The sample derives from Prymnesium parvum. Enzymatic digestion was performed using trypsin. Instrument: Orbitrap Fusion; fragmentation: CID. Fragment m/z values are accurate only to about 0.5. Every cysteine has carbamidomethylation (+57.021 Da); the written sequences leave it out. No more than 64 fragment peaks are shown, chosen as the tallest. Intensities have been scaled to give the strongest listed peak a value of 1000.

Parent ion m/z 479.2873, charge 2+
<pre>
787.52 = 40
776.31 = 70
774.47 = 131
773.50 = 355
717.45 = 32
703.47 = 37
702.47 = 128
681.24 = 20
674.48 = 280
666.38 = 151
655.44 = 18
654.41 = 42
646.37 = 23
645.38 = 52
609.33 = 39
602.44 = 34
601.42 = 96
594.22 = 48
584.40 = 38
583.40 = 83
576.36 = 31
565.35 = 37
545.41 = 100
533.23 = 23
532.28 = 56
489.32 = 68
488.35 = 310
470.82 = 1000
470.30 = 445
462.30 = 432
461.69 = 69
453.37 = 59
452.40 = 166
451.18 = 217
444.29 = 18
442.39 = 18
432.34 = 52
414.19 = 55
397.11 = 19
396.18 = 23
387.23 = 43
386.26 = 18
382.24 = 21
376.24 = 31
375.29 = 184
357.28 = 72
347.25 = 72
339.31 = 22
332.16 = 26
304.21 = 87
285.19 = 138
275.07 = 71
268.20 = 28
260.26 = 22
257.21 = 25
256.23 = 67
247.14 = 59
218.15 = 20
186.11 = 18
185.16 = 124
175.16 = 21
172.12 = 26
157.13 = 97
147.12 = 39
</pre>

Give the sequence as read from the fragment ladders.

Given a precursor m/z of 479.2873 and a charge of 2+, the neutral mass equals 956.560 Da.

Series: y; read from: C-terminus; start: water plus a proton (19.018):
y1 175.16: +156.14 = R
y2 304.21: +129.05 = E
y3 375.29: +71.08 = A
y4 488.35: +113.06 = L/I
y5 601.42: +113.07 = L/I
y6 702.47: +101.05 = T
y7 773.50: +71.03 = A
The gap from the last y ion to the whole peptide (MH+) is 184.07, which corresponds to maybe A + L/I, or P + S; order not shown

Starting from a proton (1.007), the b series reads from the N-terminus:
b2 185.16: +184.15 = maybe A + L/I, or P + S; order not shown
b3 256.23: +71.07 = A
b 583.40: +327.17 = a gap, left open
b 654.41: +71.01 = A
From the end of the b ladder to the whole peptide (MH+, less water): 285.15 = maybe E + R, or V + W; order not shown

That gives <184.15>ATLLAER; these steps do not settle the rest. Each L may be isoleucine.

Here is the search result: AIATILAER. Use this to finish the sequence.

AI weighs 184.121, for the gap of 184.15.
Whole peptide: calculated 956.565 Da, measured 956.560.

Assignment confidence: confident, 99%
Marked peaks: 175.16 [y1]; 304.21 [y2]; 375.29 [y3]; 488.35 [y4]; 601.42 [y5]; 702.47 [y6]; 773.50 [y7]; 387.23 [y7(2+)]; 185.16 [b2]; 256.23 [b3]; 583.40 [b6]; 654.41 [b7]; 339.31 [b4-H2O]; 565.35 [b6-H2O]; 157.13 [a2 or y1-H2O]; 376.24 [y3+i]; 489.32 [y4+i]; 602.44 [y5+i]; 655.44 [b7+i]; 703.47 [y6+i]; 774.47 [y7+i]